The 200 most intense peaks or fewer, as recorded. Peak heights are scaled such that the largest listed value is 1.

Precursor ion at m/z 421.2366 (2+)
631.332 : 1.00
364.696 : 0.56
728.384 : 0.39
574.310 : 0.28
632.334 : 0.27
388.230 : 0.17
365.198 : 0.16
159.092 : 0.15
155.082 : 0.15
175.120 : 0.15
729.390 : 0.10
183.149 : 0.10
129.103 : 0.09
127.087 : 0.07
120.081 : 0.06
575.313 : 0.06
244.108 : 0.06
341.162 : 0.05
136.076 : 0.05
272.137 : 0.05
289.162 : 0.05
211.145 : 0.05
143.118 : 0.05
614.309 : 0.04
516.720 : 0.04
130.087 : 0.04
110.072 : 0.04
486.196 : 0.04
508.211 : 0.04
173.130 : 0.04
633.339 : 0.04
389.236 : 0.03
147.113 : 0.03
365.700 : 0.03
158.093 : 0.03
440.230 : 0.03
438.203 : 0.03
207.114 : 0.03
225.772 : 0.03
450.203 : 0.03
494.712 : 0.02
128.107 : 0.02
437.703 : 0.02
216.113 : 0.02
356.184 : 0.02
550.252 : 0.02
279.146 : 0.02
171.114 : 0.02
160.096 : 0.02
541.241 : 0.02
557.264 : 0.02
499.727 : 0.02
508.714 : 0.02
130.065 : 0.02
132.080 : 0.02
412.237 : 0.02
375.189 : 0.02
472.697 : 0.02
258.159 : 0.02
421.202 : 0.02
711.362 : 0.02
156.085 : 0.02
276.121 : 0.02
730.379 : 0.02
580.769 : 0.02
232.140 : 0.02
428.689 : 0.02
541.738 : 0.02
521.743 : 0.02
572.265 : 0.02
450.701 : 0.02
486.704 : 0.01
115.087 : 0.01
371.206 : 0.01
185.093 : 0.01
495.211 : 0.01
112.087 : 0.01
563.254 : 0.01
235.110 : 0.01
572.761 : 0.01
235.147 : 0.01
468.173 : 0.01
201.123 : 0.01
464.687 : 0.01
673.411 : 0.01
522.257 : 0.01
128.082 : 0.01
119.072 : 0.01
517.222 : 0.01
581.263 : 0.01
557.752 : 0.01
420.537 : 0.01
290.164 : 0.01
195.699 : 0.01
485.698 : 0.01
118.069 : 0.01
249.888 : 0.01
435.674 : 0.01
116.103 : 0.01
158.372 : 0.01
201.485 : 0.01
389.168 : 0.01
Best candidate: LPGWVNR, probability 50% or IPGWVNR, probability 50%
Observed mass: 840.459 Da
Peak identities (best match):
- imm. R-NH3, 112.087
- PG-CO internal, 127.087
- PG internal, 155.082
- PG internal M+1, 156.085
- y1-NH3, 158.093
- imm. W, 159.092
- imm. W M+1, 160.096
- y1, 175.120
- a2, 183.149
- b2, 211.145
- GW-CO internal, 216.113
- GW internal, 244.108
- y2-NH3, 272.137
- y4-NH3++, 279.146
- y2, 289.162
- y2 M+1, 290.164
- PGW internal, 341.162
- y6-NH3++, 356.184
- y6++, 364.696
- y6++ M+1, 365.198
- y6++ M+2, 365.700
- y3-NH3, 371.206
- y3, 388.230
- y3 M+1, 389.236
- p-H2O++, 412.237
- PGWV internal, 440.230
- y4, 574.310
- y4 M+1, 575.313
- y5-NH3, 614.309
- y5, 631.332
- y5 M+1, 632.334
- y5 M+2, 633.339
- y6-NH3, 711.362
- y6, 728.384
- y6 M+1, 729.390

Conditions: The sample was taken from Triticum aestivum. Sample details: material: protoplasts; genotype: transient expression of TaSGT1-GFP; treatment: bait TaSGT1-GFP; time: 16 h after transfection; extract: immunoprecipitation eluate. Peptides were generated by digestion with trypsin. Fragmentation = HCD.